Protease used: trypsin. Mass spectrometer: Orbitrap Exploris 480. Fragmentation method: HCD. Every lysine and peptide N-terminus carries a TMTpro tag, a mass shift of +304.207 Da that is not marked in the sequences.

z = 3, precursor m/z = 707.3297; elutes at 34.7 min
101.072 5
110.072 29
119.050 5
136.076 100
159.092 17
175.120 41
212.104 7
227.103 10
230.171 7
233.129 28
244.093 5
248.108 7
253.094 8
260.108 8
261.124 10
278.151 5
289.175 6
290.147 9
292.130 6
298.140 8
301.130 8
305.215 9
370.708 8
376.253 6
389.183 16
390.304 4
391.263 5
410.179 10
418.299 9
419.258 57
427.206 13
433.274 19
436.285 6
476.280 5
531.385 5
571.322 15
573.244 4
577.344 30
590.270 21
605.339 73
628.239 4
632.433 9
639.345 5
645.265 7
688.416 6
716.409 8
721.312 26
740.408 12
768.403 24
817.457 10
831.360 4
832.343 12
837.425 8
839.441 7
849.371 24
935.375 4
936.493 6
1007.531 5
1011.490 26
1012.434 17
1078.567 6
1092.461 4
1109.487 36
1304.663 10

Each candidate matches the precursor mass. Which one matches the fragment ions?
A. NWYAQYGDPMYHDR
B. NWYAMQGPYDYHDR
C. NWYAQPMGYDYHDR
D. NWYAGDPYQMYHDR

Answer: D

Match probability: 99%
Ions assigned:
- 175.120: y1 +R
- 290.147: y2 +D
- 427.206: y3 +H
- 590.270: y4 +Y
- 721.312: y5 +M
- 849.371: y6 +Q
- 1012.434: y7 +Y
- 1109.487: y8 +P
- 419.258: b1 +N
- 605.339: b2 +W
- 768.403: b3 +Y
- 839.441: b4 +A
- 1011.490: b6 +GD
- 410.179: y3-NH3
- 573.244: y4-NH3
- 831.360: y6-H2O
- 832.343: y6-NH3
- 1092.461: y8-NH3
- 391.263: a1
- 577.344: a2
- 740.408: a3
- 233.129: int PY-CO
- 244.093: int AGD
- 253.094: int HD
- 260.108: int QM
- 261.124: int PY
- 292.130: int YQ
- 301.130: int YH
- 389.183: int PYQ
- 101.072: imm(Q)
- 110.072: imm(H)
- 136.076: imm(Y)
- 159.092: imm(W)
- 305.215: whole tag